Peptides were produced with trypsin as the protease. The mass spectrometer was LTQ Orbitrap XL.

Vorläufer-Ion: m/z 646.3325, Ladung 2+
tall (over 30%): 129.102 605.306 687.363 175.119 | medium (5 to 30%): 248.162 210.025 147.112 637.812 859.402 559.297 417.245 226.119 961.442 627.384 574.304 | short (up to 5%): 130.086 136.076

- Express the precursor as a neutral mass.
  Mass (neutral) 1290.650 Da, computed as (m/z − 1.00728) × 2.

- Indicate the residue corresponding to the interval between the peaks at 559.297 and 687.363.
  The gap equals 128.066 and corresponds to glutamine (Q), which has a residue mass of 128.059.

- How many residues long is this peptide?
  The peptide has 11 residues.

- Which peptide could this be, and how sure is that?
  LYRGDQPMVGR
Est. probability: 99%

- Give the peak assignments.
  136.076 is Y immonium, 175.119 is y_1+, 226.119 is internal QP, 559.297 is y_5+, 605.306 is b_5+, 637.812 is precursor-NH3++, 687.363 is y_6+, 859.402 is y_8+, 961.442 is b_8+

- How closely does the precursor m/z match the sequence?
  The theoretical value, m/z 646.3324, yields a relative error of +0.1 ppm.